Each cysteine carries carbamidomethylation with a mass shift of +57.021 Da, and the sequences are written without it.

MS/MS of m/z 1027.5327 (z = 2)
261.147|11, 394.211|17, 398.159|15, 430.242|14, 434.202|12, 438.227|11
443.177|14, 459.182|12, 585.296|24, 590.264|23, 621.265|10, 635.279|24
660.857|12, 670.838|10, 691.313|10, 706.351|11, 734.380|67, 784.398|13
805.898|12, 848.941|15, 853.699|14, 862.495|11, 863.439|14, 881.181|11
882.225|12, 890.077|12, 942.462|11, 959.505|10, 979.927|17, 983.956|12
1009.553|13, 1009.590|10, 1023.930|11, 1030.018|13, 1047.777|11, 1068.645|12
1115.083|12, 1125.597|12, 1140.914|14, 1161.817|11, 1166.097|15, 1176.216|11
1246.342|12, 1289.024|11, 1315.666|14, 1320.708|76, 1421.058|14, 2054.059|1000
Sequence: GLGMEVFPVDFIYRPWK
Assignment confidence: 90%
PTMs: none; Chemical formula: C100H144N22O23S; Calculated mass: 2053.0495 Da; Precursor mass error: +0.6 ppm; Share of listed intensity explained: 12%; Source protein: CCR4-NOT transcription complex subunit 1 (Cnot1, Q6ZQ08); Location: 384-400; Organism: Mus musculus; Neutral mass: 2053.051 Da; Order not fixed by the main ion series: G1-L2, G3-V6, P8-D10, I12-R14, P15-K17
Fragment ions: 430.242 (y3), 660.857 (y10²⁺), 734.380 (y11²⁺), 862.495 (y6), 942.462 (y15²⁺), 1009.553 (y7), 1320.708 (y10)

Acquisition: Sampled organism(s): Mus musculus. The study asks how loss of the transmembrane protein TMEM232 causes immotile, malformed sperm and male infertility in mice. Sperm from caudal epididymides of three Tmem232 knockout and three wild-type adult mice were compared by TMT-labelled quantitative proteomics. Sperm lysed in 8 M urea with protease inhibitors, sonicated, BCA-quantified, trypsin-digested, TMT-labelled; UPLC coupled to timsTOF Pro; MaxQuant search against UniProt mouse. Sample details: material: sperm from caudal epididymis; time: 8 weeks old; multiplexed genotypes: Tmem232 knockout and wild type. The protease used was trypsin. What were the spectra measured on? timsTOF Pro. Peaks come from MaxQuant's processed lists, in which most multiply charged fragments are given as 1+.